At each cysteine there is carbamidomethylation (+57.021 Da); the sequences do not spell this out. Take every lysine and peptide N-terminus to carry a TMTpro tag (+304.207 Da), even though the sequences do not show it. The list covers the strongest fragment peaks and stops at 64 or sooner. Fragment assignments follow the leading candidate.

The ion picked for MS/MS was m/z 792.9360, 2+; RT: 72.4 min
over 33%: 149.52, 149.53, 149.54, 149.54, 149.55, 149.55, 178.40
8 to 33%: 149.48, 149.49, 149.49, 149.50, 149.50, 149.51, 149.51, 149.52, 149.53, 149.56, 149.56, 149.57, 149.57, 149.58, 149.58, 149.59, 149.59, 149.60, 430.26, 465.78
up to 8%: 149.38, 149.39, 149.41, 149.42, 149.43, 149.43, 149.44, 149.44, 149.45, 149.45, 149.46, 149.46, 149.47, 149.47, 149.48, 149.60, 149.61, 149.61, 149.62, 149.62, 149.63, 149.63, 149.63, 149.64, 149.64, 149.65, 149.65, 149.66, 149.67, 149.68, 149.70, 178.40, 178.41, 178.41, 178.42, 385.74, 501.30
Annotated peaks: none
Putative peptide: SPISVAAAAIYM(+15.99)A
P(correct): 60%
Precursor neutral mass: 1583.857 Da

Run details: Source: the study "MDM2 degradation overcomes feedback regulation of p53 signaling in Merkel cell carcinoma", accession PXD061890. This one is from Homo sapiens. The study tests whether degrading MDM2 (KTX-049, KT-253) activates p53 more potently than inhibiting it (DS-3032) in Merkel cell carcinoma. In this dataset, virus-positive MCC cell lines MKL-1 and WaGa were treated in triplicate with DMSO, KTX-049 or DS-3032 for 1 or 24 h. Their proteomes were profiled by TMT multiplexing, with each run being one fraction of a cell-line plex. Proteins were proteolysed with trypsin. Instrument used: Orbitrap Fusion Lumos. Fragmentation used: HCD.